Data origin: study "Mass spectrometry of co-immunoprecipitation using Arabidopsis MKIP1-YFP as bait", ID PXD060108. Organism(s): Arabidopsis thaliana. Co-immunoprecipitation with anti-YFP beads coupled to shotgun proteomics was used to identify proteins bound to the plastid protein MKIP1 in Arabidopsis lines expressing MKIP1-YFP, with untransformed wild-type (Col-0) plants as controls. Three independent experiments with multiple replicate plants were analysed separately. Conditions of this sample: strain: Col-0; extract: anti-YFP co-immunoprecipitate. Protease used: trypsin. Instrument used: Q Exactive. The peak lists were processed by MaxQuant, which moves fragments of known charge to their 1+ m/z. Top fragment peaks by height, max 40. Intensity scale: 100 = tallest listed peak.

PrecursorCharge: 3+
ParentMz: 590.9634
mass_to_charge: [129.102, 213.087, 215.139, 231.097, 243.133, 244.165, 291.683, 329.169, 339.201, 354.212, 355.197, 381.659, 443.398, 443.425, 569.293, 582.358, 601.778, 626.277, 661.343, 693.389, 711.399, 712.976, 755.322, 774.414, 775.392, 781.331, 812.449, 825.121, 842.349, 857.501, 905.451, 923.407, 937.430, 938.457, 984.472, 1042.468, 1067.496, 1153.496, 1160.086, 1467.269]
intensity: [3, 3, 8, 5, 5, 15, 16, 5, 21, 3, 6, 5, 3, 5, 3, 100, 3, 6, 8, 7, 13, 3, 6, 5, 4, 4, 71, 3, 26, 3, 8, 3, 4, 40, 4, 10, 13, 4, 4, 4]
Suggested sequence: EEKQEESVTEPLQPK
Conf.: very likely, 90%
Elemental formula: C75H123N19O30
Calculated mass: 1769.8683 Da
Error: +0.0 ppm
Matched intensity: 66%
Cleavages seen: 4 of 14
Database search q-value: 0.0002
Measured neutral mass: 1769.868 Da
Peak assignments:
m/z 244.165: y2
m/z 582.358: y5
m/z 291.683: y5^2
m/z 711.399: y6
m/z 812.449: y7
m/z 129.102: y1-H2O
m/z 354.212: y3-H2O
m/z 355.197: y3-NH3
m/z 693.389: y6-H2O
m/z 626.277: b5-H2O
m/z 755.322: b6-H2O
m/z 842.349: b7-H2O
m/z 1042.468: b9-H2O
m/z 231.097: a2
m/z 339.201: int(PLQ)